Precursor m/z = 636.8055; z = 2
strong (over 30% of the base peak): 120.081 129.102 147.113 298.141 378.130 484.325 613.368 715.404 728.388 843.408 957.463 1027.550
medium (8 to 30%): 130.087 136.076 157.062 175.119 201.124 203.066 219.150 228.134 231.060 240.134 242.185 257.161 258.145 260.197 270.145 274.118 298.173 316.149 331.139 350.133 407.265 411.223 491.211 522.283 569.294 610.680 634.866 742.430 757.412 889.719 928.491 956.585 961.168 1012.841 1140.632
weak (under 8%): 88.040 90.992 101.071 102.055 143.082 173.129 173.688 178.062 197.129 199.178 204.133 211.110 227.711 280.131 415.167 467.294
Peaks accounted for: immonium D = 88.040; immonium E = 102.055; y_1 = 175.119; b_2 = 203.066; y_2-NH3 = 257.161; b_3-H2O = 298.141; b_3 = 316.149; y_4-NH3 = 467.294; y_4 = 484.325; y_5 = 613.368; y_6 = 728.388; y_7 = 843.408; y_8 = 957.463
First choice: SDINDDEPLVR
Confidence: almost certain, 99%
Runners-up: none in contention
Modified residues: none
Elemental formula: C52H85N15O22
Monoisotopic mass: 1271.5994 Da
Intensity explained: 31%
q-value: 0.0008
Residues the ladder does not order: S1-D2, P8-V10

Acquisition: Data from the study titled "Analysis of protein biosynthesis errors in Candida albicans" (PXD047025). The origin of the sample is Candida albicans. The study develops mass spectrometry and bioinformatics pipelines to detect low-level amino acid misincorporation across the Candida albicans proteome. It compares a wild-type strain with an engineered strain that misincorporates leucine at high levels at CUG codons. Each lysate was split into 8 gel fractions, and the fractions were reinjected using exclusion lists. Conditions of this sample: strain: T0; genotype: wild type; material: cells; medium: YPD; time: exponential phase (OD 1.0-1.5). Cleavage enzyme: trypsin. The instrument in this experiment was Q Exactive.